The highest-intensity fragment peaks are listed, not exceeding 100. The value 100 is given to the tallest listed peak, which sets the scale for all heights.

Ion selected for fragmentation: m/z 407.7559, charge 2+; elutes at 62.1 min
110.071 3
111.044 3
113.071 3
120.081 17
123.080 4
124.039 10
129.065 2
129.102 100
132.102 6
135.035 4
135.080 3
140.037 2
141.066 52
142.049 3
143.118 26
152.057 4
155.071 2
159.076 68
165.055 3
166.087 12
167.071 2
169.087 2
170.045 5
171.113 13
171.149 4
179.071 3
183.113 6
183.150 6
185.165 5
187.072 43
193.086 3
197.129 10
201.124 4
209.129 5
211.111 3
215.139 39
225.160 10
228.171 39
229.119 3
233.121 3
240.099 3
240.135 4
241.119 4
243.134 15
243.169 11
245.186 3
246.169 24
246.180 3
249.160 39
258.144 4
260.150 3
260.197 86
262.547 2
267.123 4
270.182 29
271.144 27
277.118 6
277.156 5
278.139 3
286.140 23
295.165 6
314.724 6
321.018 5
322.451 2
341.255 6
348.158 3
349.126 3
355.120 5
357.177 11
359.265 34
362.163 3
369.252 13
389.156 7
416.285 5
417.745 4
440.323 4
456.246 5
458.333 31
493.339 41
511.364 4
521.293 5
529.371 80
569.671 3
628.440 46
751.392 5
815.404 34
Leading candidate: GEVAVVKL - 99%
Modified residues: none; Molecular formula: C37H67N9O11; Theoretical neutral mass: 813.4960 Da; Error: +1.5 ppm; Matched intensity: 42%; Bond coverage: 6 of 7; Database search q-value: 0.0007; Organism: Homo sapiens; Stretches of unproven order: G1-E2
Peak labels: 260.197 is y(2); 529.371 is y(5); 159.076 is a(2); 628.440 is y(6); 187.072 is b(2); 359.265 is y(3); 458.333 is y(4); 270.182 is int VAV; 286.140 is b(3); 369.252 is int VAVV; 243.169 is y(2)-NH3; 357.177 is b(4); 132.102 is y(1); 314.724 is y(6)^2; 341.255 is y(3)-H2O; 456.246 is b(5); 440.323 is y(4)-H2O; 258.144 is a(3)

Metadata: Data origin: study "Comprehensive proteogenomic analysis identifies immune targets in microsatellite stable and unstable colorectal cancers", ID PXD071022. Organism: Homo sapiens. Experimental condition: material: primary tumor tissue (colon); clinical group: colorectal adenocarcinoma; extract: HLA class I peptides (W6/32 immunoprecipitation). Peptides analyzed as is, no protease digest. Instrument: Orbitrap Ascend.